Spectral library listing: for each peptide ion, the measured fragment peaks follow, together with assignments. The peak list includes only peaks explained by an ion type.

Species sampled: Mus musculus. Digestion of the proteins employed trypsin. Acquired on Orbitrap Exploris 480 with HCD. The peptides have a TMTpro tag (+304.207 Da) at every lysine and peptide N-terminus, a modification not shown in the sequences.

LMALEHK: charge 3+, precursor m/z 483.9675
249.101   5 [internal-EH-H2O]; 267.111   4 [internal-EH]; 294.696   46 [y2++]; 305.216   25 [tag ion]; 350.212   10 [y3-H2O++]; 359.219   7 [y3++]; 390.306   10 [a1+]; 418.302   50 [b1+]
451.324   91 [y1+]; 549.344   57 [b2+]; 588.384   41 [y2+]; 592.387   8 [a3+]; 620.382   100 [b3+]; 699.417   9 [y3-H2O+]; 705.472   5 [a4+]; 717.427   14 [y3+]
733.467   28 [b4+]; 830.515   5 [y4+]; 834.517   3 [a5+]; 862.511   28 [b5+]; 901.551   4 [y5+]
Estimated confidence: firm

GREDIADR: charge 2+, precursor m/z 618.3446
157.110   3 [y1-H2O+]; 158.093   7 [y1-NH3+]; 175.120   100 [y1+]; 273.122   5 [y2-NH3+]; 361.186   4 [y3+]; 362.239   4 [b1+]; 381.710   9 [b4++]; 438.253   3 [b5++]
474.271   38 [y4+]; 518.342   4 [b2+]; 531.286   28 [b7++]; 589.297   7 [y5+]; 609.337   36 [precursor-H2O++]; 609.829   68 [precursor-NH3++]; 718.344   3 [y6+]; 745.387   19 [b4-NH3+]
762.413   32 [b4+]; 875.500   3 [b5+]; 1044.536   6 [b7-NH3+]; 1061.566   53 [b7+]
Estimated confidence: firm